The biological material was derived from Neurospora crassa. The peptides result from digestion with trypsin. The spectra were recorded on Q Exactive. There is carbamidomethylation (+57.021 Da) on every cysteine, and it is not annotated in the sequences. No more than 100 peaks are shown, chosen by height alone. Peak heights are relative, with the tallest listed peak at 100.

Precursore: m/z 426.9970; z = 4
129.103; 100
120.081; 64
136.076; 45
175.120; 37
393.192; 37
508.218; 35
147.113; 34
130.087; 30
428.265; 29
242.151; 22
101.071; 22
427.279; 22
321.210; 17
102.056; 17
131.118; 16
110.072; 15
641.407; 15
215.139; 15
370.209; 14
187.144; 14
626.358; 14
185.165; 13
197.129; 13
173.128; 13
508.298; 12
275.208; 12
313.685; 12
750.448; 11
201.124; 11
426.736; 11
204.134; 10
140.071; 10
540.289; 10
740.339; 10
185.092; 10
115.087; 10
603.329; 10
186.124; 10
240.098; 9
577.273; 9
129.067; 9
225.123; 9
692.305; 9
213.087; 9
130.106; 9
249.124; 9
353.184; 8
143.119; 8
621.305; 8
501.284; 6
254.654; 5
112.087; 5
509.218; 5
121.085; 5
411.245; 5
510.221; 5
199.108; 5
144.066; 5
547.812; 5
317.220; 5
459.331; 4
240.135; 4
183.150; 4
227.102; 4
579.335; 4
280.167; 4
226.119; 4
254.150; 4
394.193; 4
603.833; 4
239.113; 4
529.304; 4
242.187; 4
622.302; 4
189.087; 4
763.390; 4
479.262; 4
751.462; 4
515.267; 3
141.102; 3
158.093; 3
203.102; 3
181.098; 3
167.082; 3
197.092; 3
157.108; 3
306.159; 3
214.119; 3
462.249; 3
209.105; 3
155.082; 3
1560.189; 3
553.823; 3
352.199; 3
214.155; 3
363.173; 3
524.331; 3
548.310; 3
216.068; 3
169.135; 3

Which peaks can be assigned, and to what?
  147.113 y1
  275.208 y2
  459.331 y4
  750.448 y6
  547.812 y9(2+)
  242.151 b2
  370.209 b3
  129.103 y1-18
  130.087 y1-17
  603.329 y10-17(2+)
  225.123 b2-17
  352.199 b3-18
  353.184 b3-17
  214.155 a2
  101.071 immonium Q
  102.056 immonium E
  136.076 immonium Y
  130.106 y1-18 isotope
  548.310 y9(2+) isotope
  603.833 y10-17(2+) isotope

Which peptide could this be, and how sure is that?
LQQLQSEKYQAIKK
Match confidence: 99%